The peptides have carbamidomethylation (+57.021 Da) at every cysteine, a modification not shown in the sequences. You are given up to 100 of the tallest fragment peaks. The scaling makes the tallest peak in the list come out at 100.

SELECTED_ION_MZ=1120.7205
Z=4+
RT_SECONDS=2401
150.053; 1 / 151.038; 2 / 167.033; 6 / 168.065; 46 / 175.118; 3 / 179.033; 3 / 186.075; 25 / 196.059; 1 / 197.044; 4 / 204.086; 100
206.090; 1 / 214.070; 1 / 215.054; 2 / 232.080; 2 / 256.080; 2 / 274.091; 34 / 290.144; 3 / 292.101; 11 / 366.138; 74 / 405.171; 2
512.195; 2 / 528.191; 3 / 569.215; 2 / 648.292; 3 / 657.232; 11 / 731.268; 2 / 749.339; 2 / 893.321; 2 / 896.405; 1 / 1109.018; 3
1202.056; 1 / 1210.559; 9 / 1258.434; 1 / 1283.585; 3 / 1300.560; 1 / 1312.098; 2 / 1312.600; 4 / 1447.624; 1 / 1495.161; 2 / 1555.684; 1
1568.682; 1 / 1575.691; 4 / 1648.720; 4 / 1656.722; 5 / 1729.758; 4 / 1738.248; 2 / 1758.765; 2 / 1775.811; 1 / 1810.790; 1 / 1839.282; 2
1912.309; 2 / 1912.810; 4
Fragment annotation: 204.086 (HexNAc), 366.138 (HexHexNAc), 168.065 (HexNAc-2H2O), 274.091 (NeuAc-H2O), 186.075 (HexNAc-H2O), 657.232 (HexHexNAcNeuAc), 292.101 (NeuAc), 1210.559 (Y1^2), 1312.600 (Y2^2 13C), 528.191 (Hex2HexNAc), 290.144 (y2), 648.292 (y6), 1109.018 (Y0^2), 175.118 (y1), 1283.585 (Y1+Fuc^2), 749.339 (y7), 405.171 (y3), 1312.098 (Y2^2), 512.195 (HexHexNAcFuc), 896.405 (y8), 1555.684 (y14-17)
Sequence: SLGSGGSVSQLFSN[+2262.8143]FTGSVDDR
How sure: probable, 90%
PTMs: an N-glycan of composition HexNAc5Hex5Fuc1NeuAc1 on N14
Calculated mass: 4478.8489 Da
Precursor mass error: +0.9 ppm
Intensity explained: 83%
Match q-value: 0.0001
Order taken from the database: S1-N14, G17-V19

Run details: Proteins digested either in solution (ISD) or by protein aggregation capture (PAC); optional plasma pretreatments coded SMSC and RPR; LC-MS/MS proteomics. Enzyme used for proteolysis: trypsin. Dissociation method: HCD.